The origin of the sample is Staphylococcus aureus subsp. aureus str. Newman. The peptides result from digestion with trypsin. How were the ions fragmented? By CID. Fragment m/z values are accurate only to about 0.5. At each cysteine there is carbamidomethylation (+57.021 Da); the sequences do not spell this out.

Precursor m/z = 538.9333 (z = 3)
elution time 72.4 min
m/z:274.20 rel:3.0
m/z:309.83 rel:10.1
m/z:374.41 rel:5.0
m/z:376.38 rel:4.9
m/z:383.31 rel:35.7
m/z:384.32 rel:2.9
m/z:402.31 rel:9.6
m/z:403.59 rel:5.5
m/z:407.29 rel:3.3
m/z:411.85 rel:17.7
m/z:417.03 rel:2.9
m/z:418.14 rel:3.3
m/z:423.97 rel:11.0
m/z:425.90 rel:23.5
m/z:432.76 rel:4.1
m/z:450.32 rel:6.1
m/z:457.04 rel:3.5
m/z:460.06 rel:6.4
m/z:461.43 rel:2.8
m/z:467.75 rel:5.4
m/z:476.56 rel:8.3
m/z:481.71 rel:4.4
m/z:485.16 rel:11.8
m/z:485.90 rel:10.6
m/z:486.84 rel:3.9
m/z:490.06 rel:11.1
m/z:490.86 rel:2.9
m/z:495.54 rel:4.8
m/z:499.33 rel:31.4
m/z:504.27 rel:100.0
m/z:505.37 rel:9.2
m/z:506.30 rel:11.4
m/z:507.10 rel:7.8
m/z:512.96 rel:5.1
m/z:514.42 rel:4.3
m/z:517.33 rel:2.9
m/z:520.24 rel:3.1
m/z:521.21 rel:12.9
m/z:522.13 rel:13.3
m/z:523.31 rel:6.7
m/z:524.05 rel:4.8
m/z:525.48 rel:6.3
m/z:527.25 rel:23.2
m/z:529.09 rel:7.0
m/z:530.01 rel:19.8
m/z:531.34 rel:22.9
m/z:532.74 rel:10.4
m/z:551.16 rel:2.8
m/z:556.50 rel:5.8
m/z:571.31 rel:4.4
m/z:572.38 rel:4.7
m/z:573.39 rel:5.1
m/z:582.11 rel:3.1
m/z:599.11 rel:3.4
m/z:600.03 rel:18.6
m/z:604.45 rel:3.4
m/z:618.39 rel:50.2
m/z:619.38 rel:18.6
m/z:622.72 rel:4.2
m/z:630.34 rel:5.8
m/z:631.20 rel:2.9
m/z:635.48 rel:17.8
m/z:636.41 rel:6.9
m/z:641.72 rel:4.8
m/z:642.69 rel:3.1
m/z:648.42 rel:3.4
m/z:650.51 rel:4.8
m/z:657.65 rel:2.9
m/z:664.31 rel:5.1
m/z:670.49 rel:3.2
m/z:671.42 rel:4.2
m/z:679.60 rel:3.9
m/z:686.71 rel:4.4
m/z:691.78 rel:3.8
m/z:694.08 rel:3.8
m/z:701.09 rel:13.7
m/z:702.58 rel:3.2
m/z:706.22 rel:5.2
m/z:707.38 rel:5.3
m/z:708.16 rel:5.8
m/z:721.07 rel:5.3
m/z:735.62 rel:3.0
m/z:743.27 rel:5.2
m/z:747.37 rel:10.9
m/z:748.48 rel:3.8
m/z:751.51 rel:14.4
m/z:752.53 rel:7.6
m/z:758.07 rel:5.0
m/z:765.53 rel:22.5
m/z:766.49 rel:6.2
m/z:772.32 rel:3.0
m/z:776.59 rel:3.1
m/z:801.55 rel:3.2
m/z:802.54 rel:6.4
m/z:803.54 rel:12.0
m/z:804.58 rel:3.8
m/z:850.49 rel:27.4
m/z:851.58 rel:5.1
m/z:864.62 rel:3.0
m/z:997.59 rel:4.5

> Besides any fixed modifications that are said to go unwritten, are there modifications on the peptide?
Negative.

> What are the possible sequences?
AENHAIDVFSENLR
Confidence: confident, 99%
Other contenders: n/a

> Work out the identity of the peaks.
y5(2+) or b6-18(2+) 309.83 | y6(2+) 383.31 | y3 402.31 | y7-18(2+) 423.97 | b8(2+) 425.90 | b9(2+) 499.33 | b5-17 506.30 | y4 531.34 | y5 618.39 | y6-18 747.37 | b7 751.51 | b7 13C 752.53 | y6 765.53 | y6 13C 766.49 | b8 850.49 | b8 13C 851.58 | y7 864.62 | b9 997.59